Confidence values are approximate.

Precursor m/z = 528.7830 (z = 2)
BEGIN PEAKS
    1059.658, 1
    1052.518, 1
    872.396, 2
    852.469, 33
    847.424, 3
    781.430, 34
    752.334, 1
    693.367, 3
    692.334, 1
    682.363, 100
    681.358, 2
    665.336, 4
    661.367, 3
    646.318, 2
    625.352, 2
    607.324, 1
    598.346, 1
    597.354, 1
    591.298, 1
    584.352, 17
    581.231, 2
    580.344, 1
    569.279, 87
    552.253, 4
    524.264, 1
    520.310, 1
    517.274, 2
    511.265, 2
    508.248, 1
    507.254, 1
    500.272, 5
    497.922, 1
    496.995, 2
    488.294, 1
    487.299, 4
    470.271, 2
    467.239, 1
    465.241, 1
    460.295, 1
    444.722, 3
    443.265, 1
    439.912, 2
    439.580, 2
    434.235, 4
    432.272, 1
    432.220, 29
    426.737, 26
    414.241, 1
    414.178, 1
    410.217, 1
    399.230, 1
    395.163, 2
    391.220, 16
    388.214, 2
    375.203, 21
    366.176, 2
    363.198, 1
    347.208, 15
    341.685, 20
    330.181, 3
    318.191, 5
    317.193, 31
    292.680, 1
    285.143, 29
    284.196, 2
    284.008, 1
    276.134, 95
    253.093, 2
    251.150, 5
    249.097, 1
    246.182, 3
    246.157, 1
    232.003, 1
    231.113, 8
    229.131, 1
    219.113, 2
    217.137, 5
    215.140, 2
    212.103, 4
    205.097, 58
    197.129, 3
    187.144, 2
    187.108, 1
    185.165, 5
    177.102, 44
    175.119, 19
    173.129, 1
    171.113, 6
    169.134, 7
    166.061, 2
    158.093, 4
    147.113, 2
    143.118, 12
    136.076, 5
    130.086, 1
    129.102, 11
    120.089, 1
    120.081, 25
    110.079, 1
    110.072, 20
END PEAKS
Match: GFAVIHDAAR
Confidence: 0.99
Elemental formula: C47H73N15O13
Calculated mass: 1055.5512 Da
Error: +0.2 ppm
Share of listed intensity explained: 82%
Bond coverage: 9 of 9
From protein: Cyclin-dependent kinase 4 inhibitor C (CDKN2C, P42773)
Residues whose order the peaks leave open: none
Assigned peaks:
y1 175.119
y2 246.157
y3 317.193
y4 432.220
y5 569.279
y5²⁺ 285.143
y6 682.363
y6²⁺ 341.685
y7 781.430
y7²⁺ 391.220
y8 852.469
y8²⁺ 426.737
y9²⁺ 500.272
b2 205.097
b3 276.134
b4 375.203
b6 625.352
y1-NH3 158.093
y2-NH3 229.131
y5-NH3 552.253
y6-NH3 665.336
b5-H2O 470.271
a2 177.102
a4 347.208
a6 597.354
internal-AV-CO 143.118
internal-AV 171.113
internal-FA 219.113
internal-IH 251.150
internal-HD 253.093
internal-AVI 284.196
internal-IHD 366.176
H immonium 110.072
F immonium 120.081

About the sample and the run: Derived from Homo sapiens. Fragmentation was done with HCD.